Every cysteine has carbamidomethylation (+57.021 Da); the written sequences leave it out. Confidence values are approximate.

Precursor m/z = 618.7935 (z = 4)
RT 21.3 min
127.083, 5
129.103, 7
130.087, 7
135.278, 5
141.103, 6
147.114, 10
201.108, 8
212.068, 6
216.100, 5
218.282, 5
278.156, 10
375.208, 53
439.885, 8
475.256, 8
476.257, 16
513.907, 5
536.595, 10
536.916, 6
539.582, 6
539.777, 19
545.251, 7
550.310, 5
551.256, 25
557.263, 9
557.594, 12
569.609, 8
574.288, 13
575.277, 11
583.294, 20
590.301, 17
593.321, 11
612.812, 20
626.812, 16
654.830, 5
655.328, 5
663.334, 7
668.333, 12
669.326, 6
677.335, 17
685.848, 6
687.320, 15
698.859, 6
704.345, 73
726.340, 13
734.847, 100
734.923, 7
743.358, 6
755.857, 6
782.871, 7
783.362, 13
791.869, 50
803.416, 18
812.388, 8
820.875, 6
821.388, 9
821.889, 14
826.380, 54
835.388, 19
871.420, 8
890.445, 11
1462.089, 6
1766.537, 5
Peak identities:
129.10 y1-H2O
130.09 y1-NH3
147.11 y1
216.10 internal-NT
278.16 y2
375.21 y3
475.26 b8++
476.26 y4
539.78 b9++
551.26 y10-H2O++
557.26 b15+++
557.59 b15+++ 13C
574.29 b10-H2O++
583.29 b10++
590.30 y5
593.32 b5
626.81 b11++
668.33 b12-H2O++
677.34 b12++
687.32 y6-NH3
704.35 y6
726.34 b13-NH3++
734.85 b13++
782.87 b14-H2O++
783.36 b14-NH3++
791.87 b14++
803.42 y7
826.38 b15-H2O++
835.39 b15++
890.45 y8
Sequence: RAHLDRAEESSTDNSVNNTPMK (99%)
Share of listed intensity explained: 74% | Backbone bonds with an ion: 15 of 21 | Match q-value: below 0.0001 | Protein match: Protein enabled (LOC113505047, A0A7E5WRE6) | Protein positions: 426-447 | Species: Trichoplusia ni

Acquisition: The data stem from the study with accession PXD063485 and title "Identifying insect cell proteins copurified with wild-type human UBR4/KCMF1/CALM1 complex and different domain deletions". organism=Trichoplusia ni. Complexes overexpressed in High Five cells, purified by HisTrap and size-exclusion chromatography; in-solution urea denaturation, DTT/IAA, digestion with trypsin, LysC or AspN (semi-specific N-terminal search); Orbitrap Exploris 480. The sample: strain: High Five cells; material: purified recombinant human UBR4/KCMF1/CALM1 complex with copurified insect proteins; extract: HisTrap affinity and size-exclusion purification. The proteins had been digested by trypsin. The instrument in this experiment was Orbitrap Exploris 480; ions were fragmented by HCD.